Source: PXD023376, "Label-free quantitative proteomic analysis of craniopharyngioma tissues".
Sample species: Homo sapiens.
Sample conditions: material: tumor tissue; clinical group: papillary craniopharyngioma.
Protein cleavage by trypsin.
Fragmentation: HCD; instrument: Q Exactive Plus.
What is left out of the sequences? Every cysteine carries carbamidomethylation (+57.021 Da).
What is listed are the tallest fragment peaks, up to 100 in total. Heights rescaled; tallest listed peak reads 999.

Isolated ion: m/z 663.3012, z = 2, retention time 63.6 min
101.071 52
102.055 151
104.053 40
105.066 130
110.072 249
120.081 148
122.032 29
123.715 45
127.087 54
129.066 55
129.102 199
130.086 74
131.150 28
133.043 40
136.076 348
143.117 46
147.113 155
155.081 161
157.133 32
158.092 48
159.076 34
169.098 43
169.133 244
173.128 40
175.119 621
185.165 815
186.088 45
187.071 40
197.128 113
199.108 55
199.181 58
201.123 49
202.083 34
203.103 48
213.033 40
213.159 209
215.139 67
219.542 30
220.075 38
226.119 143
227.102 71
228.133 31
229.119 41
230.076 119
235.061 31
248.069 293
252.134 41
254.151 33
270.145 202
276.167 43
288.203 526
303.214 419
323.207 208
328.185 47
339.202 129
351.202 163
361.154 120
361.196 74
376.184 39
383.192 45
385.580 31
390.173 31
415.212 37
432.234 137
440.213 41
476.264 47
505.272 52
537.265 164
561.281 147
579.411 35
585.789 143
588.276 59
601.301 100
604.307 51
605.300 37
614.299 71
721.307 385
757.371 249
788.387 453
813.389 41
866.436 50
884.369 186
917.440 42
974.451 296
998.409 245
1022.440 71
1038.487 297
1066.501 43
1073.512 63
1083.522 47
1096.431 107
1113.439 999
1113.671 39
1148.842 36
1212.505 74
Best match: LVDNYCEAWR, 0.99
PTMs: only the fixed ones | Monoisotopic mass: 1324.5870 Da | Mass error: +0.6 ppm | Matched intensity: 38% | Bond coverage: 9 of 9 | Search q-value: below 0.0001 | Taxon: Homo sapiens | Measured neutral mass: 1324.588 Da | Stretches of unproven order: none
Fragment assignments: y1 = 175.119; y2 = 361.196; y3 = 432.234; y4 = 561.281; y5 = 721.307; y5²⁺ = 361.154; y6 = 884.369; y7 = 998.409; y8 = 1113.439; y9 = 1212.505; b2 = 213.159; b3 = 328.185; b5 = 605.300; y1-NH3 = 158.092; y3-NH3 = 415.212; a2 = 185.165; imm. E = 102.055; imm. C(cam) = 133.043; imm. Y = 136.076